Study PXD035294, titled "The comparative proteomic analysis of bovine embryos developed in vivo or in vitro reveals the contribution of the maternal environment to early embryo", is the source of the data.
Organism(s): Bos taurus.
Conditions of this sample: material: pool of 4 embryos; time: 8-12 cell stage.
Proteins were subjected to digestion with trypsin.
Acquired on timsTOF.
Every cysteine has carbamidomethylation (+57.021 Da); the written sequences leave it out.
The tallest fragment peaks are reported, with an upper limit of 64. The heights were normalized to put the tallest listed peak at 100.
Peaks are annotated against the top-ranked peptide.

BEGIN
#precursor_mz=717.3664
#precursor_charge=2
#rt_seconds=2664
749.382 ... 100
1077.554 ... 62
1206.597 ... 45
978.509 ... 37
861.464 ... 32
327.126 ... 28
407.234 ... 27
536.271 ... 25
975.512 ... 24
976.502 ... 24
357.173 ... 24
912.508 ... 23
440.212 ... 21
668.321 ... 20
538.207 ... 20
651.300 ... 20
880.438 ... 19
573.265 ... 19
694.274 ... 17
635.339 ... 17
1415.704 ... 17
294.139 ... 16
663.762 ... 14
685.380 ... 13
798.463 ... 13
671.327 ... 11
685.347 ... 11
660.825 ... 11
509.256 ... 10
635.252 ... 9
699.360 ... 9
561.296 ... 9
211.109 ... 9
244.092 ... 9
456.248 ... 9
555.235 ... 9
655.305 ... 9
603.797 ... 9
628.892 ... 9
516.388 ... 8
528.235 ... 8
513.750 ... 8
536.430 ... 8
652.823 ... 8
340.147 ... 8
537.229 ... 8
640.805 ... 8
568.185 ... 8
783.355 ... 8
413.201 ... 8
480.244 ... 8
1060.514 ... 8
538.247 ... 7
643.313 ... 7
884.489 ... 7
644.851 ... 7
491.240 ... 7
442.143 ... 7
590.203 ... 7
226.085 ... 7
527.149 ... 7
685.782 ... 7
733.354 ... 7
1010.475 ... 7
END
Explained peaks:
- 749.382: y6
- 1077.554: y9
- 1206.597: y10
- 407.234: y3
- 536.271: y4
- 976.502: y8
- 357.173: b3
- 912.508: y8-CH4SO
- 440.212: b4-H2O
- 668.321: b6-NH3
- 880.438: b8-H2O
- 635.339: y5
- 685.380: y6-CH4SO
- 798.463: y7-CH4SO
- 685.347: b6
- 660.825: y11++
- 211.109: b2-NH3
- 244.092: internal NE
- 555.235: b5-NH3
- 603.797: y10++
- 340.147: b3-NH3
- 480.244: y8-NH3++
- 1010.475: b9-NH3
Potential peptides: {"LNETNLNVELM(+15.99)K": "confident"}
Calculated mass: 1432.7232 Da
Precursor error: -3.4 ppm
Matched intensity: 51%
Cleavages seen: 8 of 11